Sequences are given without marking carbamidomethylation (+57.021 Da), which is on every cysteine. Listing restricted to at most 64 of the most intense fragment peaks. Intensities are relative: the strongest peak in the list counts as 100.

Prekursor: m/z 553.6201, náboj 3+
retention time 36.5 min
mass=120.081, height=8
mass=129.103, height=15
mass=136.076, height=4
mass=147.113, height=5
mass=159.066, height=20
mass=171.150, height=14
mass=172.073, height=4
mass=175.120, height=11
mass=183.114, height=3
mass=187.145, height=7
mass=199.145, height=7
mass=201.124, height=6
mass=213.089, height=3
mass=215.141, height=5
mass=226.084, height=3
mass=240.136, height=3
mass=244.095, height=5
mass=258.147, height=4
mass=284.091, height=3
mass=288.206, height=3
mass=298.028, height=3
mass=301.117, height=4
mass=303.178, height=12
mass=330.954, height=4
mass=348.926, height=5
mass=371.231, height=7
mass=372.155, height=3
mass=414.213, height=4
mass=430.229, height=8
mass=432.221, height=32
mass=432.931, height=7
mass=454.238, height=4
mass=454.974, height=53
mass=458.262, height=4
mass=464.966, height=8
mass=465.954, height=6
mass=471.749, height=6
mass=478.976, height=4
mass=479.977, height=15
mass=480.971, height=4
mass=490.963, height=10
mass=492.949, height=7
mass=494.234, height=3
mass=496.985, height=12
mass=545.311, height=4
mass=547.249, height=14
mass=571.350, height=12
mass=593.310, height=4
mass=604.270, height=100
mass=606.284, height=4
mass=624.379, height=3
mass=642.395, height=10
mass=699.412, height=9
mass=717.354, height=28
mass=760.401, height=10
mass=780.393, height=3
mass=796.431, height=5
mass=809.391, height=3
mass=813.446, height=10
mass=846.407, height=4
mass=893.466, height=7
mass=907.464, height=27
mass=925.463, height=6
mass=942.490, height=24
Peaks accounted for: 175.12 y1 +R | 303.18 y3 +GA | 432.22 y4 +E | 547.25 y5 +D | 604.27 y6 +G | 717.35 y7 +L | 846.41 y8 +E | 258.15 b2 +KE | 371.23 b3 +L | 458.26 b4 +S | 571.35 b5 +L | 699.41 b7 +AG | 813.45 b8 +N | 942.49 b9 +E | 471.75 b9++ | 414.21 y4-H2O | 240.14 b2-H2O | 624.38 b6-H2O | 796.43 b8-NH3 | 925.46 b9-NH3 | 172.07 int(GN) | 183.11 int(LS-H2O) | 201.12 int(LS) | 226.08 int(NE-H2O) | 244.10 int(NE) | 301.12 int(GNE) | 372.16 int(AGNE)
Leading candidate: KELSLAGNELGDEGAR, 0.99
Mods: none; Theoretical neutral mass: 1657.8271 Da; Mass error: +6.8 ppm; Cleavages seen: 12 of 15; Precursor neutral mass: 1657.838 Da

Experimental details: The material is from Homo sapiens. The peptide ions were fragmented by HCD.